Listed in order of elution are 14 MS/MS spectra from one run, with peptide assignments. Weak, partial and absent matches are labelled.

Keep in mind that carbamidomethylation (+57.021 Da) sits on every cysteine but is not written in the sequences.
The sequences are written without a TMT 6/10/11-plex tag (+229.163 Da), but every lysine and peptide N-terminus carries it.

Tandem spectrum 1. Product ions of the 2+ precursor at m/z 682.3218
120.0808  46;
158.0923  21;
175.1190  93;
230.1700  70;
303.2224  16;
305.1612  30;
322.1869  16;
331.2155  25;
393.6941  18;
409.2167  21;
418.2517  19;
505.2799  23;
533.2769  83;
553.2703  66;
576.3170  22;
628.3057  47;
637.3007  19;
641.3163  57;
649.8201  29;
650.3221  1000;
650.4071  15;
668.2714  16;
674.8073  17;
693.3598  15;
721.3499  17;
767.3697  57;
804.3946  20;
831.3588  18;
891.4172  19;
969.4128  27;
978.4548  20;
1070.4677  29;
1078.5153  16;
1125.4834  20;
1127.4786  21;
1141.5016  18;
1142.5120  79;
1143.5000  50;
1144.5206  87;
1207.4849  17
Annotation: 175.1190 is y1 +R, 322.1869 is y2 +F, 409.2167 is y3 +S, 831.3588 is y7, 331.2155 is b1 +T, 418.2517 is b2 +S, 533.2769 is b3 +D, 721.3499 is b5 +ST, 158.0923 is y1-NH3, 305.1612 is y2-NH3, 767.3697 is y7-CH4SO, 804.3946 is b6-CH4SO, 891.4172 is b7-CH4SO, 978.4548 is b8-CH4SO, 303.2224 is a1, 505.2799 is a3, 693.3598 is a5, 650.3221 is precursor-CH4SO++, 120.0808 is immonium F, 230.1700 is cleaved tag
ID: TSDSTM[Oxidation]SSFR, 95%

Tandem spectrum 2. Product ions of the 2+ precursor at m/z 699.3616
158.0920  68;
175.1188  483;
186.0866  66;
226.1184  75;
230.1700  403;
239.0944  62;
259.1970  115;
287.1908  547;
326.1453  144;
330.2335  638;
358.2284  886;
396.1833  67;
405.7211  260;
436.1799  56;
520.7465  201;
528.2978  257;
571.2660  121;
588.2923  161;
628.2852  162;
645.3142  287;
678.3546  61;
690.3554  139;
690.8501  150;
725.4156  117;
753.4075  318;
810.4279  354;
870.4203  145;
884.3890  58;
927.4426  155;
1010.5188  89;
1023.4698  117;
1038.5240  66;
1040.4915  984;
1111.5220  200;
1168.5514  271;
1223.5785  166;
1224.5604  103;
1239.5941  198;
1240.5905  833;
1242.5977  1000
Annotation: 175.1188 is y1 +R, 588.2923 is y5, 645.3142 is y6 +G, 870.4203 is y8 +PQ, 927.4426 is y9 +G, 1040.4915 is y10 +P[Oxidation], 520.7465 is y10++, 1111.5220 is y11 +A, 287.1908 is b1 +G, 358.2284 is b2 +A, 528.2978 is b4 +P[Oxidation]G, 753.4075 is b6 +PQ, 810.4279 is b7 +G, 1038.5240 is b9 +PM, 158.0920 is y1-NH3, 571.2660 is y5-NH3, 628.2852 is y6-NH3, 1023.4698 is y10-NH3, 259.1970 is a1, 330.2335 is a2, 725.4156 is a6, 690.3554 is precursor-H2O++, 690.8501 is precursor-NH3++, 186.0866 is internal QG, 226.1184 is internal PQ, 230.1700 is cleaved tag
ID: GAP[Oxidation]GPQGPMGQR, 60%

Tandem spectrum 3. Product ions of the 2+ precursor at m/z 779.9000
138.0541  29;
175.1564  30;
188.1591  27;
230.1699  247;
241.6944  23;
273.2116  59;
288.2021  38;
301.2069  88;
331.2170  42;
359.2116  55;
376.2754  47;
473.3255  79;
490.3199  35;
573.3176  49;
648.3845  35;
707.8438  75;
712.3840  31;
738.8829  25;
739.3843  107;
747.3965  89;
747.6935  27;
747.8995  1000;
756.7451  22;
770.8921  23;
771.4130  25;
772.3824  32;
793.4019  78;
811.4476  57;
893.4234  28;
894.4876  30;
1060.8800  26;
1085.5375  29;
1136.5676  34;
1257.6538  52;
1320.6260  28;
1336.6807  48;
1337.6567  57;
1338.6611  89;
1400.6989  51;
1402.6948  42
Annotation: 376.2754 is y1 +K, 490.3199 is y2 +N, 648.3845 is y4 +GT, 811.4476 is y5 +Y, 359.2116 is b1 +E, 894.4876 is y6-CH4SO, 331.2170 is a1, 573.3176 is a3, 747.8995 is precursor-CH4SO++, 770.8921 is precursor-H2O++, 230.1699 is cleaved tag
ID: ENQM[Oxidation]YGTNK, 80%

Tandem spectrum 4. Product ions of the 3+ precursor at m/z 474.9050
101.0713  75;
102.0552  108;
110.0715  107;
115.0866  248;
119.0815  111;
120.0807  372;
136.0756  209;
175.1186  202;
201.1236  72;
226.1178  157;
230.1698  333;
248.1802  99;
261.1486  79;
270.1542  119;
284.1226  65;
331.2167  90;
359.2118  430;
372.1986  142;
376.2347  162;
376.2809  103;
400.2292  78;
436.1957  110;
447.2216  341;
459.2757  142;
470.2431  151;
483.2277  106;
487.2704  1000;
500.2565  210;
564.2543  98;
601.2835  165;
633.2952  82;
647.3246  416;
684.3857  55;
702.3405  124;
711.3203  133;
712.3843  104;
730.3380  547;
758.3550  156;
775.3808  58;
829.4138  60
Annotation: 175.1186 is y1 +R, 436.1957 is y3 +NM[Oxidation], 564.2543 is y4 +Q, 711.3203 is y5 +F, 359.2118 is b1 +E, 487.2704 is b2 +Q, 712.3843 is b4 +PQ, 372.1986 is y3-CH4SO, 500.2565 is y4-CH4SO, 647.3246 is y5-CH4SO, 775.3808 is y6-CH4SO, 470.2431 is b2-NH3, 331.2167 is a1, 459.2757 is a2, 684.3857 is a4, 101.0713 is immonium Q, 102.0552 is immonium E, 120.0807 is immonium F, 230.1698 is cleaved tag
ID: EQPQFQNM[Oxidation]R, 90%

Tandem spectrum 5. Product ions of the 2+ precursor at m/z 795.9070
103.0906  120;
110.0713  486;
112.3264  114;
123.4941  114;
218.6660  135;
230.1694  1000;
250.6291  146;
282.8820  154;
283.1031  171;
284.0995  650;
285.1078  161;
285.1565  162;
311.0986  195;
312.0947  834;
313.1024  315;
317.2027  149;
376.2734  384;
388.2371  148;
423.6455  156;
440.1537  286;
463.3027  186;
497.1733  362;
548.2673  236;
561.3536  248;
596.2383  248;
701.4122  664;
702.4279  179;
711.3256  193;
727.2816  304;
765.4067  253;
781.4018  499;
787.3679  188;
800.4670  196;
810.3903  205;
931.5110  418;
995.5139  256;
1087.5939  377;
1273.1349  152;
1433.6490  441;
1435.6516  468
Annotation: 376.2734 is y1 +K, 463.3027 is y2 +S, 781.4018 is y5 +GCT, 317.2027 is b1 +S, 388.2371 is b2 +A, 548.2673 is b3 +C, 711.3256 is b4 +Y, 810.3903 is b5 +V, 230.1694 is cleaved tag
ID: SACYVGCTSK, 90%

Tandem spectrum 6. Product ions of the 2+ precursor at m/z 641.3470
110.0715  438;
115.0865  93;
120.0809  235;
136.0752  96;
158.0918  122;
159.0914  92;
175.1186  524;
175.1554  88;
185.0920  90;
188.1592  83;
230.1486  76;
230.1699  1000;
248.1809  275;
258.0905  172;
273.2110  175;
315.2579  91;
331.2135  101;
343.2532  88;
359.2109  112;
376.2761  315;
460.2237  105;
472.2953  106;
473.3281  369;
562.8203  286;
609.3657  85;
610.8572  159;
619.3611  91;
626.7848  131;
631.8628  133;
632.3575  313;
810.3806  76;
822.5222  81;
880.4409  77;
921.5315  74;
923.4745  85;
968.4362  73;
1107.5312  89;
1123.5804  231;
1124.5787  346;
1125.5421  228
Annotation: 175.1186 is y1 +R, 810.3806 is y6, 923.4745 is y7 +L, 359.2109 is b1 +E, 472.2953 is b2 +L, 619.3611 is b3 +F, 158.0918 is y1-NH3, 331.2135 is a1, 120.0809 is immonium F, 230.1699 is cleaved tag
ID: ELFCQSLR, 55%

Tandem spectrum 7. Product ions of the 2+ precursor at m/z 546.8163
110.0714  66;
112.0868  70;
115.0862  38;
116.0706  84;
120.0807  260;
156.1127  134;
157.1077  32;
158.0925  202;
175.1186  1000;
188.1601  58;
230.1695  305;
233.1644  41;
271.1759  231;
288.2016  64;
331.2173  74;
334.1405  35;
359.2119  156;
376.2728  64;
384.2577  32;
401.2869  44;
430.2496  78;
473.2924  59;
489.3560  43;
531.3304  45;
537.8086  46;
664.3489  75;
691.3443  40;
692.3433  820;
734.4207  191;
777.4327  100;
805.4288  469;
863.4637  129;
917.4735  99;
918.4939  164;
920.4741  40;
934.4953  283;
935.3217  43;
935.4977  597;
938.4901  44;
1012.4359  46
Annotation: 175.1186 is y1 +R, 288.2016 is y2 +L, 401.2869 is y3 +I, 734.4207 is y6 +ADF, 359.2119 is b1 +E, 430.2496 is b2 +A, 692.3433 is b4 +DF, 805.4288 is b5 +I, 157.1077 is y1-H2O, 158.0925 is y1-NH3, 271.1759 is y2-NH3, 384.2577 is y3-NH3, 531.3304 is y4-NH3, 331.2173 is a1, 664.3489 is a4, 777.4327 is a5, 537.8086 is precursor-H2O++, 334.1405 is internal ADF, 112.0868 is immonium R-NH3, 120.0807 is immonium F, 230.1695 is cleaved tag
ID: EADFILR, 70%

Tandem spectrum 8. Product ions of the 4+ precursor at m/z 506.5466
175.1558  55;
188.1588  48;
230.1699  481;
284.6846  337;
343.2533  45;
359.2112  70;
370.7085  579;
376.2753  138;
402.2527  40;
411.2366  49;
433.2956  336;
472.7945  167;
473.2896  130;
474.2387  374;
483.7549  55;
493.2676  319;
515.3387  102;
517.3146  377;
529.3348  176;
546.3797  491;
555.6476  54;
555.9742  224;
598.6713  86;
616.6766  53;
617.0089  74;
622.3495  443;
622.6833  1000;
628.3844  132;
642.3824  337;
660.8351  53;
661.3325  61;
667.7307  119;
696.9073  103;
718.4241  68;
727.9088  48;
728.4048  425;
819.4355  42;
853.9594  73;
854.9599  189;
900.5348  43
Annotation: -
ID: no peptide assigned

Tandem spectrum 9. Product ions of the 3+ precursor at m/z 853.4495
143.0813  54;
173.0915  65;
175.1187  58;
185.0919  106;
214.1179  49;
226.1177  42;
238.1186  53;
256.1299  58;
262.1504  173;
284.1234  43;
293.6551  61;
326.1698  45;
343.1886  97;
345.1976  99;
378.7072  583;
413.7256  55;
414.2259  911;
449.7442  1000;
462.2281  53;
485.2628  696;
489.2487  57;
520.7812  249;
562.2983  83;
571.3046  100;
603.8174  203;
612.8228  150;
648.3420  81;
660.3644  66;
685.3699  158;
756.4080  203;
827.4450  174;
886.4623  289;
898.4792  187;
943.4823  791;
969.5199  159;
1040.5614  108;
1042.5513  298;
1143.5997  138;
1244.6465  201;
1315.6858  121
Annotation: -
ID: none found

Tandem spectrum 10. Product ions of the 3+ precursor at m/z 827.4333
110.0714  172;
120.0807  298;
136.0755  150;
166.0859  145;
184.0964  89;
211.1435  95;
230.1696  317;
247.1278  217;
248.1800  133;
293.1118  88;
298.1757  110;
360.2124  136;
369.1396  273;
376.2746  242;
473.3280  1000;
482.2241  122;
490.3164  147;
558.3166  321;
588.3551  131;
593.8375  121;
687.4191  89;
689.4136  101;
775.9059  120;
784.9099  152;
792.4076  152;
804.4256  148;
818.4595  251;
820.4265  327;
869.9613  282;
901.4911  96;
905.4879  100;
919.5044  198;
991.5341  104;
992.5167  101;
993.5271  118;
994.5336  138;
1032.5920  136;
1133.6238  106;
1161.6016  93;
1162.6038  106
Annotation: -
ID: not identified

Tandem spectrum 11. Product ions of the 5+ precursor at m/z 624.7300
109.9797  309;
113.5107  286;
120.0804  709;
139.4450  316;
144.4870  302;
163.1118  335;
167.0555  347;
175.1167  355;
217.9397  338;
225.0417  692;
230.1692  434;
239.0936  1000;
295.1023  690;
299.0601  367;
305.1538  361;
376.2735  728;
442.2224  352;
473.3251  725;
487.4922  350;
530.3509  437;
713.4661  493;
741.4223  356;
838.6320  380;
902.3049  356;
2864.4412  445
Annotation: -
ID: not identified

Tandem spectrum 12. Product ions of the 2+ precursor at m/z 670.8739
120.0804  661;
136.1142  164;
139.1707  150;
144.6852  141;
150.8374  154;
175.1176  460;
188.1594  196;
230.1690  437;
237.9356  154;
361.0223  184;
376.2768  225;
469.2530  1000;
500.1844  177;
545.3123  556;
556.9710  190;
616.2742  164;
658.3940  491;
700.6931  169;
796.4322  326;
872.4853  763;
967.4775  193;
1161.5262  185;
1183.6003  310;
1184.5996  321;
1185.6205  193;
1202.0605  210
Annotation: 175.1176 is y1 +R, 469.2530 is y3 +FF, 796.4322 is y6 +IVD, 545.3123 is b3 +SLD, 658.3940 is b4 +I, 872.4853 is b6 +VD, 120.0804 is immonium F, 230.1690 is cleaved tag
ID: SLDIVDFFR, 65%

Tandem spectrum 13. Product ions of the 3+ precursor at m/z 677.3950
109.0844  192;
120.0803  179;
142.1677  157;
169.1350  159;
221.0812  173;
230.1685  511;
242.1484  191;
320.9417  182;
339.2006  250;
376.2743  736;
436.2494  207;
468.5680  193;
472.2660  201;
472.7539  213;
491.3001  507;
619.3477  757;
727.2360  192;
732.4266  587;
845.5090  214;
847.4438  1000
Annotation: 376.2743 is y1 +K, 491.3001 is y2 +D, 472.2660 is b2 +QN, 619.3477 is b3 +F, 732.4266 is b4 +I, 847.4438 is b5 +D, 242.1484 is internal LQ, 339.2006 is internal PLQ, 120.0803 is immonium F, 230.1685 is cleaved tag
ID: QNFIDPLQLLQDK, 95%

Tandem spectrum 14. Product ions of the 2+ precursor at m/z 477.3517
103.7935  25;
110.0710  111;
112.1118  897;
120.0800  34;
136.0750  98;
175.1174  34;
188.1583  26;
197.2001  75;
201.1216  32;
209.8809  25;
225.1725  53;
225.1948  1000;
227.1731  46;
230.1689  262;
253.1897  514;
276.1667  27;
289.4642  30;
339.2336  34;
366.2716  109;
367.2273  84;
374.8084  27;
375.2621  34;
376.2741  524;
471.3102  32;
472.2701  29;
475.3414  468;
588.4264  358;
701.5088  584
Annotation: -
ID: no reliable match

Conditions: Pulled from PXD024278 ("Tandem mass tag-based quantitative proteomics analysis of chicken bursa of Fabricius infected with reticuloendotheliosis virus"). The specimen is from Gallus gallus. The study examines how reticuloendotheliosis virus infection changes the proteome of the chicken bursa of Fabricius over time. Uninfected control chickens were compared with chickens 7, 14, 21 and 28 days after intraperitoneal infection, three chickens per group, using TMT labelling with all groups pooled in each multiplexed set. Bursa ground in liquid nitrogen, TCA/acetone precipitation, SDS lysis, trypsin digestion, TMT labelling and pooling, high-pH reversed-phase fractionation into 6 fractions; nanoLC (EASY-nLC 1000) Q Exactive Plus DDA. Cleavage enzyme: trypsin. Instrument: Q Exactive Plus (fragmentation by HCD).